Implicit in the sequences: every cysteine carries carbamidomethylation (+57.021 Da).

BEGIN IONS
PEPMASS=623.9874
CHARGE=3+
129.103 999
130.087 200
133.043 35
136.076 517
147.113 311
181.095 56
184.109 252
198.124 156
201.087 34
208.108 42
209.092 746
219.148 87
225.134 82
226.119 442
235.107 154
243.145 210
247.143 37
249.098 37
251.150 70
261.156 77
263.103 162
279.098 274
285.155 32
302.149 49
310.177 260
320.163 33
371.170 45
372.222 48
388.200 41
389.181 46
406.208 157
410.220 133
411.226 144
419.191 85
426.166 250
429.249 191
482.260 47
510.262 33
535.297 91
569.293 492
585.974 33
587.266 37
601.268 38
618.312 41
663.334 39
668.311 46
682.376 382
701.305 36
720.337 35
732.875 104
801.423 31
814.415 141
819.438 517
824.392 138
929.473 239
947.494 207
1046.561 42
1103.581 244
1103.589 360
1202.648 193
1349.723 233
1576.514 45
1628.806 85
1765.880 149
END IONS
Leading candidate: NKYDFVGVQHLSATYK
Confidence: very high
Alternatives: none in contention
Mods: none | Calculated monoisotopic mass: 1868.9421 Da | Cleavages seen: 15 of 15 | Precursor neutral mass: 1868.940 Da
Peak assignments: 129.103 [y1-H2O] | 136.076 [immonium Y] | 819.438 [y7] | 569.293 [y5] | 226.119 [b2-NH3] | 682.376 [y6] | 147.113 [y1] | 279.098 [internal-YD] | 310.177 [y2] | 426.166 [internal-YDF] | 1103.581 [y10] | 929.473 [y8-H2O] | 1349.723 [y12] | 243.145 [b2] | 947.494 [y8] | 130.087 [y1-NH3] | 1202.648 [y11] | 263.103 [internal-DF] | 406.208 [b3] | 235.107 [internal-DF-CO] | 411.226 [y3] | 814.415 [y14^2+] | 824.392 [b7] | 410.220 [y7^2+] | 732.875 [y13^2+] | 219.148 [internal-FV-CO] | 419.191 [internal-DFVG] | 225.134 [b2-H2O] | 251.150 [internal-HL] | 482.260 [y4] | 668.311 [b5] | 389.181 [b3-NH3] | 1046.561 [y9] | 388.200 [b3-H2O] | 618.312 [parent-NH3^3+] | 247.143 [internal-FV] | 585.974 [y15^3+] | 285.155 [y5^2+] | 801.423 [y7-H2O]

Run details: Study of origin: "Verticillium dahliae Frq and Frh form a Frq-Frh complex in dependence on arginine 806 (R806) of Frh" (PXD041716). The sample was taken from Verticillium dahliae JR2. The study tests whether the clock proteins Frq and Frh of the plant pathogenic fungus Verticillium dahliae form a complex, and whether this depends on arginine 806 of Frh. GFP pull-downs from strains expressing Frh-GFP or Frh(R806H)-GFP were compared with a wild-type control carrying free GFP, in three biological replicates. Recorded for this sample: strain: JR2; material: mycelium; medium: simulated xylem medium; time: 2 days; extract: GFP pull-down eluate. The protease used was trypsin. Recorded on Q Exactive HF. The peak lists were processed by MaxQuant, which moves fragments of known charge to their 1+ m/z.